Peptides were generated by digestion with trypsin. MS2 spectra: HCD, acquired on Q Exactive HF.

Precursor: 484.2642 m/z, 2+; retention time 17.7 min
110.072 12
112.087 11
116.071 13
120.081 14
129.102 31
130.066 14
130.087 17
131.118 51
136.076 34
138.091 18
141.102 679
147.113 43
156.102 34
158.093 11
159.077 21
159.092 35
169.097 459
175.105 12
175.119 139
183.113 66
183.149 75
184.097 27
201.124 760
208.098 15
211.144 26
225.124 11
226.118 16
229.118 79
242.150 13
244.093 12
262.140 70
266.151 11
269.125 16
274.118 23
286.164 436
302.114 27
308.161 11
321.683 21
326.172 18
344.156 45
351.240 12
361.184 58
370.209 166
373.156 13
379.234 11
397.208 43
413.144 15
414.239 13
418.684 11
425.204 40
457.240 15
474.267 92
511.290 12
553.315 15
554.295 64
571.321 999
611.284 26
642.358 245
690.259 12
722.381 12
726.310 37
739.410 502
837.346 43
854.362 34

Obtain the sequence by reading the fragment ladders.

Precursor at m/z 484.2642 and 2+, hence neutral mass 966.514 Da.

y ladder from the C-terminus, baseline water + proton = 19.018:
y1 175.119: +156.101 = R
y2 361.184: +186.065 = E(+57.02)
y3 474.267: +113.083 = L/I
y4 571.321: +97.054 = P
y5 642.358: +71.037 = A
y6 739.410: +97.052 = P
Spacing between the final y ion and MH+: 228.11 = a gap that could be D + L/I, or E + V, or M + P

From the N-terminus, the b series, with one proton (1.007) as its origin:
b2 229.118: +228.111 = a gap that could be D + L/I, or E + V, or M + P
b3 326.172: +97.054 = P
b4 397.208: +71.036 = A

That gives (228.111 Da)PAPLE(+57.02)R; these steps do not settle the rest. Each L may be isoleucine.

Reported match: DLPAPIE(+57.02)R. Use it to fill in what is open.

DL accounts for the 228.111 gap (calc. 228.111).
Total: 966.513 Da calculated, 966.514 Da from the precursor.

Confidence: probable, 90%
Annotated peaks:
- 112.087: imm. R-NH3
- 141.102: PA-CO internal
- 158.093: y1-NH3
- 169.097: PA internal
- 175.119: y1
- 183.149: LP-CO internal
- 201.124: a2
- 211.144: LP internal
- 229.118: b2
- 266.151: PAP internal
- 286.164: y4(2+)
- 308.161: b3-H2O
- 321.683: y5(2+)
- 326.172: b3
- 344.156: y2-NH3
- 361.184: y2
- 370.209: y6(2+)
- 379.234: LPAP internal
- 397.208: b4
- 457.240: y3-NH3
- 474.267: y3
- 553.315: y4-H2O
- 554.295: y4-NH3
- 571.321: y4
- 642.358: y5
- 722.381: y6-NH3
- 739.410: y6